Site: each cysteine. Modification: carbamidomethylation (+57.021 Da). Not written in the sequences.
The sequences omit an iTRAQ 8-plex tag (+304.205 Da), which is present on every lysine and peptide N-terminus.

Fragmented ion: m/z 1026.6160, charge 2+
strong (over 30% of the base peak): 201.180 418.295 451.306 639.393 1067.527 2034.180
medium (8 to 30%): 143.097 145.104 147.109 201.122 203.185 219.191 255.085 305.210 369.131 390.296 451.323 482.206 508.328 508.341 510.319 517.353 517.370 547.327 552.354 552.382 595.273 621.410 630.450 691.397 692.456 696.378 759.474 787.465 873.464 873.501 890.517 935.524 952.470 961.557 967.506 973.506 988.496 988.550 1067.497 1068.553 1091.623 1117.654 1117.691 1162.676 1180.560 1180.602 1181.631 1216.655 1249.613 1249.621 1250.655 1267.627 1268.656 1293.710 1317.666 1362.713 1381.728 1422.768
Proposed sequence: IVLEMAGVENALGK
Confidence: 99%
Modified residues: only the fixed ones
Elemental formula: C77[13C]14H158N22[15N]2O26S
Calculated mass: 2051.1910 Da
Error: +12.9 ppm
Intensity explained: 30%
Backbone bonds with an ion: 10 of 13
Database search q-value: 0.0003
Observed mass: 2051.217 Da
Order not shown by the fragments: G7-V8, E9-N10, A11-L12
Fragment assignments:
305.210  whole tag
390.296  a1
418.295  b1
451.323  y1
508.341  y2
517.370  b2
630.450  b3
692.456  y4
890.517  b5
961.557  b6
1091.623  y8
1117.654  b8
1162.676  y9
1293.710  y10
1422.768  y11

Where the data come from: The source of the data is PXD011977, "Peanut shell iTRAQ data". Sample from Arachis hypogaea. Conditions of this sample: run type: fraction series; material: shell; extract: high-pH reversed-phase peptide fraction; itraq channels: mixed treatment conditions. The protein sample was treated with trypsin for digestion. Mass spectrometer: TripleTOF 5600.